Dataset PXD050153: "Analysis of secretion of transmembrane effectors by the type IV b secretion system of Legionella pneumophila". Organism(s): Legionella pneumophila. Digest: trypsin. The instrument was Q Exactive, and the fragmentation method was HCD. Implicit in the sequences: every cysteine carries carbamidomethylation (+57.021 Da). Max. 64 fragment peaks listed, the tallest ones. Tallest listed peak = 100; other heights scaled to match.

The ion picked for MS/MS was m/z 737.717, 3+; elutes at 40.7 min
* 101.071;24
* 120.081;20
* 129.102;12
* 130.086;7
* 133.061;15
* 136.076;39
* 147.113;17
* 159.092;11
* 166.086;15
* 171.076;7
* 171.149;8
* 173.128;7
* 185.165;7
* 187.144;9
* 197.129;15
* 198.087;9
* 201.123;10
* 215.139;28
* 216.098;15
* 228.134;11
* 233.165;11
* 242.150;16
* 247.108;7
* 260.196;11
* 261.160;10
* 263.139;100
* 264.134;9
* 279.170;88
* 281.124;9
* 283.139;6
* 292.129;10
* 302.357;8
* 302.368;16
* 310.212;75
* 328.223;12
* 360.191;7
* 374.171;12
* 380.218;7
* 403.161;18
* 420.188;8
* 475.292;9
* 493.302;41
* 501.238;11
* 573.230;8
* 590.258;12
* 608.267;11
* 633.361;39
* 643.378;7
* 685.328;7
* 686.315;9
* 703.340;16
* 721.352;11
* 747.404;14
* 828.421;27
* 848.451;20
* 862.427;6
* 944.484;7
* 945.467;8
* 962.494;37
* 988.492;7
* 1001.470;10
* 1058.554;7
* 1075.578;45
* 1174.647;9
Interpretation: QYQSTIQSTVINTNPFEIK
How sure: 0.99
PTMs: none | Elemental formula: C98H155N25O33 | Intensity explained: 38% | Cleavages seen: 12 of 18 | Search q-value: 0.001 | Measured neutral mass: 2210.129 Da | Cleavage: one end was not made by the enzyme | Order not shown by the fragments: Q1-Y2, S4-T5, Q7-T9, P15-E17
Peak identities: 147.11: y1 +K, 260.20: y2 +I, 633.36: y5 +PFE, 747.40: y6 +N, 848.45: y7 +T, 962.49: y8 +N, 1075.58: y9 +I, 1174.65: y10 +V, 292.13: b2 +QY, 420.19: b3 +Q, 608.27: b5 +ST, 721.35: b6 +I, 129.10: y1-H2O, 130.09: y1-NH3, 944.48: y8-H2O, 945.47: y8-NH3, 1058.55: y9-NH3, 403.16: b3-NH3, 590.26: b5-H2O, 703.34: b6-H2O, 101.07: a1, 264.13: a2, 374.17: int PFE, 120.08: imm F, 136.08: imm Y